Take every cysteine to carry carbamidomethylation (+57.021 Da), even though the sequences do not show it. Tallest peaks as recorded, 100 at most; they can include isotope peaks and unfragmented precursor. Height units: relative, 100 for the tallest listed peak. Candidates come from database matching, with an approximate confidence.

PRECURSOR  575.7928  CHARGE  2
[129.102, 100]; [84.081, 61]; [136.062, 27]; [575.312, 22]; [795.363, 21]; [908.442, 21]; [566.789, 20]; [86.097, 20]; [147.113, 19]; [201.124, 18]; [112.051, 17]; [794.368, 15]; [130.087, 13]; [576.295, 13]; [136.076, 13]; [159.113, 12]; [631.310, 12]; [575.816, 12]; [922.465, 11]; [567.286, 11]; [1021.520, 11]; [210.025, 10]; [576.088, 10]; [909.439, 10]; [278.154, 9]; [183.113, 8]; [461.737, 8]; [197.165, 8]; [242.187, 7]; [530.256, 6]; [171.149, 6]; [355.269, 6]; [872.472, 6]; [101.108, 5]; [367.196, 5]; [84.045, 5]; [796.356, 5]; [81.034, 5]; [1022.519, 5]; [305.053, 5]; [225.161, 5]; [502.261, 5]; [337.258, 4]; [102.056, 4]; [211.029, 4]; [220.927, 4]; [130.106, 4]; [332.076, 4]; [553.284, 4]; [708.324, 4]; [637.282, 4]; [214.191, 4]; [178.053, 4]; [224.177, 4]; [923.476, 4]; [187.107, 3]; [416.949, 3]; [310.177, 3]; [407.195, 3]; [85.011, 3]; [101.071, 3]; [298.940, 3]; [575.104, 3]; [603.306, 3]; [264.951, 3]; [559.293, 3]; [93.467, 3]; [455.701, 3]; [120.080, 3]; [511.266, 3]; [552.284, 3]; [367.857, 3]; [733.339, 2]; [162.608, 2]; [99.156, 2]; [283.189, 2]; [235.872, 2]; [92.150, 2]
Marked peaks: 147.113 (y1); 310.177 (y2); 367.196 (y3); 530.256 (y4); 631.310 (y5); 794.368 (y6); 922.465 (y7); 461.737 (y7^2+); 1021.520 (y8); 511.266 (y8^2+); 129.102 (y1-H2O); 130.087 (y1-NH3); 502.261 (b4-H2O); 603.306 (b5-H2O); 102.056 (a1); 201.124 (a2); 566.789 (parent-H2O^2+); 84.045 (imm. E-H2O); 84.081 (imm. K-NH3); 101.108 (imm. K); 136.076 (imm. Y); 130.106 (y1-H2O 13C); 567.286 (parent-H2O^2+ 13C); 1022.519 (y8 13C)
Rank 1: EVKYTYGYK - firm
Calculated mass: 1149.5706 Da
Error: +0.4 ppm
Intensity explained: 50%
Bond coverage: 8 of 8
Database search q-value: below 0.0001
Protein's organism: Staphylococcus aureus
Observed mass: 1149.571 Da
Order not shown by the fragments: none
Probably mixed in: KLISATEEMK, 2+, precursor 575.31. Ions: 242.187 (b2); 278.154 (y2); 355.269 (b3); 407.195 (y3); 637.282 (y5); 708.324 (y6); 872.472 (b8); 908.442 (y8)

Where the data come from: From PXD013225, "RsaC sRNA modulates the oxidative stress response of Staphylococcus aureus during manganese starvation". The sample was obtained from Staphylococcus aureus. Cytoplasmic protein extracts from cells grown 6 h, trypsin digestion, label-free spectral count nanoLC-MS/MS (TripleTOF 5600 or Q Exactive), in triplicate. Conditions of this sample: material: cytoplasmic proteins; method: label-free nanoLC-MS/MS. Cleaved with trypsin.